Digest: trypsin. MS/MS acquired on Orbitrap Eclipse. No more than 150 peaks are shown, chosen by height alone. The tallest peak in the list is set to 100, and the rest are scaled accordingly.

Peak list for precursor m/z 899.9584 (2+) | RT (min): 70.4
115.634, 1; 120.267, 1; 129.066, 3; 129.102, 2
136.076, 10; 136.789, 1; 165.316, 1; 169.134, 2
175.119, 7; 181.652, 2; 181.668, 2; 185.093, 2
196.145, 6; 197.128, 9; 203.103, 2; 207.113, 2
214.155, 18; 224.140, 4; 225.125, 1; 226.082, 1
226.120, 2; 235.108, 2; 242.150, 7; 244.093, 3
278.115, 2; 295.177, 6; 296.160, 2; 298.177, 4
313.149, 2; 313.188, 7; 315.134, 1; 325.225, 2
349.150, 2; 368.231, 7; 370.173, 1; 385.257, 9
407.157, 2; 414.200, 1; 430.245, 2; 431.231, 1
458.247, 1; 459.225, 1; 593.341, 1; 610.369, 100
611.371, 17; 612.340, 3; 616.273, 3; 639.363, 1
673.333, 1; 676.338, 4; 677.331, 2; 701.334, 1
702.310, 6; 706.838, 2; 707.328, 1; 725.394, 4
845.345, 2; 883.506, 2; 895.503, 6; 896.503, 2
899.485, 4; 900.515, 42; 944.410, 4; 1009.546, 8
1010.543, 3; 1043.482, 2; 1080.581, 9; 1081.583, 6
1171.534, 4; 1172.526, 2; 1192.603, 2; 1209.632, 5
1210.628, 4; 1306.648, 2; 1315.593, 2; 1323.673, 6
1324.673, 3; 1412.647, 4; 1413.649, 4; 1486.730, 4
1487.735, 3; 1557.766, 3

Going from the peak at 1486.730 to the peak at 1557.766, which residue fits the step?
gap=71.036; residue=alanine (A); residue mass=71.037

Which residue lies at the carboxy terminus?
Arginine (R)

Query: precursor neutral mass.
With 1.00728 as the proton mass, (m/z − 1.00728) × 2 = 1797.902 Da.

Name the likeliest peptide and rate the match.
QIAYNEANGIDPQPLR
Match probability: 99%
Close rivals: none

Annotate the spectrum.
imm(Y) at 136.076; y1 at 175.119; AY-28 internal at 207.113; a2 at 214.155; b2-18 at 224.140; b2-17 at 225.125; NE-18 internal at 226.082; PQ internal at 226.120; AY internal at 235.108; b2 at 242.150; NE internal at 244.093; YN internal at 278.115; b3-18 at 295.177; b3-17 at 296.160; b3 at 313.188; AYN internal at 349.150; y3-17 at 368.231; y3 at 385.257; YNE internal at 407.157; b4-17 at 459.225; y5-17 at 593.341; y5 at 610.369; y5 M+1 at 611.371; b6-17 at 702.310; y6 at 725.394; y8 at 895.503; y8 M+1 at 896.503; b9-17 at 944.410; y9 at 1009.546; y9 M+1 at 1010.543; y10 at 1080.581; y10 M+1 at 1081.583; b11-18 at 1171.534; y11-17 at 1192.603; y11 at 1209.632; y11 M+1 at 1210.628; y12-17 at 1306.648; y12 at 1323.673; y12 M+1 at 1324.673; y13 at 1486.730; y13 M+1 at 1487.735; y14 at 1557.766

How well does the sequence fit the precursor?
The calculated m/z is 899.9578, so the error is +0.7 ppm.

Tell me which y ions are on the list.
y1, y3, y5, y6, y8, y9, y10, y11, y12, y13 and y14.